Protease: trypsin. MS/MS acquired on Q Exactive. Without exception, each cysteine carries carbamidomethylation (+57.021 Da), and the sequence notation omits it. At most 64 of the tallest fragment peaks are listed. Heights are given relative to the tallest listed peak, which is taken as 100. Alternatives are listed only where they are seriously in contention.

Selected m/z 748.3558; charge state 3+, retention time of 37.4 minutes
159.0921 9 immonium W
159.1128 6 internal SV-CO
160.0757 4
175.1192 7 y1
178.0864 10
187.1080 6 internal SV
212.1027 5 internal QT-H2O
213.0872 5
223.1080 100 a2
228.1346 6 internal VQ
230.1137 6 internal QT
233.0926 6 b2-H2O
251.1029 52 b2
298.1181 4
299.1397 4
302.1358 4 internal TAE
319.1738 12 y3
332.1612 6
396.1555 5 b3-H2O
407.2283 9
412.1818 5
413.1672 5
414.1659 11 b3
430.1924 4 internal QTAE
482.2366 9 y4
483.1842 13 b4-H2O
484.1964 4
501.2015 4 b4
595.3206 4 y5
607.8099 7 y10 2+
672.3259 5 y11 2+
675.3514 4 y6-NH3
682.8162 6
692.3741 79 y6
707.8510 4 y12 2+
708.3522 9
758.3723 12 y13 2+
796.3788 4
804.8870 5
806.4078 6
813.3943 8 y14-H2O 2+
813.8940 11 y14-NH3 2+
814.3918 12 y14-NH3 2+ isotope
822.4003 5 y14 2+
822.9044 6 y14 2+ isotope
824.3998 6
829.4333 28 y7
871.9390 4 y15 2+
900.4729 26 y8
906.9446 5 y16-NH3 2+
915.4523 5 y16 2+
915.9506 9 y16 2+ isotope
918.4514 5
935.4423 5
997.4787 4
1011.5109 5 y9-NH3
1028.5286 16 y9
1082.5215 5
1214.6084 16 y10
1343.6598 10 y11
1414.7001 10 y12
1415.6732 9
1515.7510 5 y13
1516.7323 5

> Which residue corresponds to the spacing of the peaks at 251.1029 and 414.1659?
Measured gap 163.0630 versus residue mass 163.0633: a match to tyrosine (Y).

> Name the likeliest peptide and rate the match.
SYYSVQTAEWQAHPLYGSR (99%)

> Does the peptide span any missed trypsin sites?
No missed cleavages.

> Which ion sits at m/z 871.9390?
The signal at m/z 871.9390 is annotated y15 2+: the last 15 residues (VQTAEWQAHPLYGSR), charge 2+.

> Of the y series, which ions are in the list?
y1, y3, y4, y5, y6, y7, y8, y9, y10, y11, y12, y13, y14, y15 and y16.

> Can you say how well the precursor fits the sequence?
Theory gives m/z 748.3554; the error is then +0.6 ppm.